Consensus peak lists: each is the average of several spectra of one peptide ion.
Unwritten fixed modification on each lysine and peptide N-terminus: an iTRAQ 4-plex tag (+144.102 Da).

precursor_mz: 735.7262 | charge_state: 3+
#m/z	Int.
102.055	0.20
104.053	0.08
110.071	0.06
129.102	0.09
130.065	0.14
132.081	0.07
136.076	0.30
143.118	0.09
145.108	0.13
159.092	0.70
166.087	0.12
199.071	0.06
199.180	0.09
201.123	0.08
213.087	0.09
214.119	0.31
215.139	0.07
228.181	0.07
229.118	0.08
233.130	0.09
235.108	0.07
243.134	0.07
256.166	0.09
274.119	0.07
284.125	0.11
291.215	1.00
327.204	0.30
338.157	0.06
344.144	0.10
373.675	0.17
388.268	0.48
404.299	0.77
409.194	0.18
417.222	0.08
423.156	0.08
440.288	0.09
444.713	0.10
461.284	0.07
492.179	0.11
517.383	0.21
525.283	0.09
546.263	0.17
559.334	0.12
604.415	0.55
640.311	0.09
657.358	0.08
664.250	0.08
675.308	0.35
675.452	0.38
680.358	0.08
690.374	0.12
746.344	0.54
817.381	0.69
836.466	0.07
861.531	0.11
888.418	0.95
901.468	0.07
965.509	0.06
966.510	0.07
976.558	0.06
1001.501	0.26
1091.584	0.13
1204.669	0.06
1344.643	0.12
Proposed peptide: TGNEEAAAILDDWASLLK
Chance of being right: 0.99
Modifications: only the fixed ones
Formula: C92[13C]6H157N23[15N]2O32
Explained intensity: 68%
Stretches of unproven order: T1-N3
Fragment matches: 102.055 imm(E), 145.108 whole tag, 159.092 imm(W), 201.123 internal SL, 214.119 internal AAA, 229.118 internal LD, 256.166 internal AAI, 291.215 y(1), 327.204 internal AAAI, 344.144 internal LDD, 404.299 y(2), 417.222 b(3), 517.383 y(3), 546.263 b(4), 604.415 y(4), 675.308 b(5), 675.452 y(5), 746.344 b(6), 817.381 b(7), 861.531 y(6), 888.418 b(8), 976.558 y(7), 1001.501 b(9), 1091.584 y(8), 1204.669 y(9), 1344.643 b(12)

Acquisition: Origin (species): Plasmodium falciparum. The fragmentation method was HCD.